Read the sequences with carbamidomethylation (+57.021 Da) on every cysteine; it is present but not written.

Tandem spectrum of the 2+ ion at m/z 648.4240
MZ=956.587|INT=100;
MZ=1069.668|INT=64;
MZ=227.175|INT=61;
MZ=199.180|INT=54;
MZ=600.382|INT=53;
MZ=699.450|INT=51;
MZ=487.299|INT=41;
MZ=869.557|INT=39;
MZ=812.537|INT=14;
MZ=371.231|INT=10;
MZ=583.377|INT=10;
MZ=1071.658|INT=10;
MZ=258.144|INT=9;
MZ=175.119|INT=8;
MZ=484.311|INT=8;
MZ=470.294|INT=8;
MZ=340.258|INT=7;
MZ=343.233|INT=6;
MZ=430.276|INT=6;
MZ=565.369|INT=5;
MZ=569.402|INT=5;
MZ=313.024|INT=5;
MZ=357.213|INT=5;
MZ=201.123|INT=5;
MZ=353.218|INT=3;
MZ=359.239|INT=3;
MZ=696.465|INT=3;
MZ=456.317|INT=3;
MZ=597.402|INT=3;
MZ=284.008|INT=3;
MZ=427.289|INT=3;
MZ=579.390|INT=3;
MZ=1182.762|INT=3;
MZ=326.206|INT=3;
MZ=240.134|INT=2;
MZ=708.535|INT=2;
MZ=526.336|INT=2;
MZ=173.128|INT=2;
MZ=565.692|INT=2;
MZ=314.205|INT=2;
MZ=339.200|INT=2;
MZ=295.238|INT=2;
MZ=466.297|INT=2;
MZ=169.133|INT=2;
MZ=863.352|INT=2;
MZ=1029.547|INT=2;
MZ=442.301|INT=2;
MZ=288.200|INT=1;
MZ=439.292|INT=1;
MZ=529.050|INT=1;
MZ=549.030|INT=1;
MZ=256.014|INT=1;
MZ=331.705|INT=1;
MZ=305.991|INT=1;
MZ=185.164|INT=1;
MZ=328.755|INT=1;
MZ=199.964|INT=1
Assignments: 175.119: y1; 288.200: y2; 359.239: y3; 430.276: y4; 487.299: y5; 600.382: y6; 699.450: y7; 812.537: y8; 869.557: y9; 956.587: y10; 1069.668: y11; 1182.762: y12; 227.175: b2; 340.258: b3; 427.289: b4; 484.311: b5; 597.402: b6; 696.465: b7; 526.336: y11-H2O^2+; 466.297: b5-H2O; 579.390: b6-H2O; 199.180: a2; 456.317: a5; 569.402: a6; 173.128: internal LS-CO; 201.123: internal LS; 240.134: internal LSG-H2O; 258.144: internal LSG; 314.205: internal LLS; 357.213: internal SGLV; 371.231: internal LLSG
Possible sequences:
1. LLLSGLVLGAALR - 99%
PTMs: none; Share of listed intensity explained: 88%; Organism: Homo sapiens; Observed mass: 1294.833 Da

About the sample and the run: The sample material stems from Homo sapiens. Digestion protease: trypsin. MS/MS fragmentation: HCD.